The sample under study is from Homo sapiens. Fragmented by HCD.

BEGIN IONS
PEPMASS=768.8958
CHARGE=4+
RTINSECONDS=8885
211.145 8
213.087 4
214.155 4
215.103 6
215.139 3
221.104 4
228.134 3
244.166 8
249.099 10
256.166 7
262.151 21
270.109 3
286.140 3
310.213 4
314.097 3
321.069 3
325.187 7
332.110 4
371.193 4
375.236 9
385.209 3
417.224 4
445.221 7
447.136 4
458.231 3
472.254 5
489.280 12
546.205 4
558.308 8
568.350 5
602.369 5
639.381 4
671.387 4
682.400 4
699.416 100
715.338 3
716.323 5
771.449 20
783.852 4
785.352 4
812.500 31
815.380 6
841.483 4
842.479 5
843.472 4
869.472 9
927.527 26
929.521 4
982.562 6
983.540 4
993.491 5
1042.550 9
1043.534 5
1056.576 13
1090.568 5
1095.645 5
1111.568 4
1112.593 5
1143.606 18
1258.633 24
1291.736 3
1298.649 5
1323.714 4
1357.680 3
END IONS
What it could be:
#1 (+42.01)-EELIPEYLNFIRGVVDSEDLPLNISR (prob. 0.90)
Chemical formula: C138H218N34O45 | Monoisotopic mass: 3071.5815 Da | Backbone bonds with an ion: 10 of 25 | Protein match: Heat shock protein HSP 90-alpha (HSP90AA1, P07900) | Measured neutral mass: 3071.554 Da
Peak identities: {"y2": 262.15, "y3": 375.24, "y4": 489.28, "y5": 602.37, "y6": 699.42, "y7": 812.50, "y8": 927.53, "y9": 1056.58, "y10": 1143.61, "y11": 1258.63, "y4-NH3": 472.25, "int(IP)": 211.15, "int(VD)": 215.10, "int(LN)": 228.13, "int(GVV)": 256.17, "int(DSE-H2O)": 314.10, "int(PLN)": 325.19, "int(DSE)": 332.11, "int(GVVD)": 371.19, "int(DSED)": 447.14}